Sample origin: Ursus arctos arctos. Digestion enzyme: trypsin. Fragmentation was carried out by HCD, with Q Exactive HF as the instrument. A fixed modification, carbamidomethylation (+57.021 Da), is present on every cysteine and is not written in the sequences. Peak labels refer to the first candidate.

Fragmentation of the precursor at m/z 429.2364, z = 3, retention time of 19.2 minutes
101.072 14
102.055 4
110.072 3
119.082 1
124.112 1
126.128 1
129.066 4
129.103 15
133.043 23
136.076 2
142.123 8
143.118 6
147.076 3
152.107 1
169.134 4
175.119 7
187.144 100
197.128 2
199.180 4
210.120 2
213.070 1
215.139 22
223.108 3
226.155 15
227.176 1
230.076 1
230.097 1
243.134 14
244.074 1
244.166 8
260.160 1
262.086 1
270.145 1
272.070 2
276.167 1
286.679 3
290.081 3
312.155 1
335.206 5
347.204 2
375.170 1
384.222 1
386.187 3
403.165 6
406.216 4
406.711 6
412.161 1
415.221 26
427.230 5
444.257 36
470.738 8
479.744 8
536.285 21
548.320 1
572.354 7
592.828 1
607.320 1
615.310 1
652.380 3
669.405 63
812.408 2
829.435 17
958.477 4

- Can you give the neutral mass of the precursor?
  Subtract 1.00728 from the m/z and multiply the result by 3: 1284.687 Da.

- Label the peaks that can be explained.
  y1 +R 175.119; y2 +T 276.167; y3 +A 347.204; y4 +P 444.257; y5 +K 572.354; y5(2+) 286.679; y6 +P 669.405; y6(2+) 335.206; y7 +C 829.435; y7(2+) 415.221; y8 +E 958.477; y8(2+) 479.744; y9(2+) +L 536.285; y10(2+) +I 592.828; b2 +TI 215.139; y4-NH3 427.230; y6-NH3 652.380; y7-NH3 812.408; y7-H2O(2+) 406.216; y7-NH3(2+) 406.711; y8-H2O(2+) 470.738; b2-H2O 197.128; a2 187.144; int(IL-CO) 199.180; int(PK) 226.155; int(IL) 227.176; int(LE) 243.134; int(EC-CO) 262.086; int(PAT) 270.145; int(EC-H2O) 272.070; int(EC) 290.081; int(CPK) 386.187; int(LEC) 403.165; imm E 102.055; imm C(cam) 133.043

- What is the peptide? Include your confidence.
  - TILECPKPATR - 99%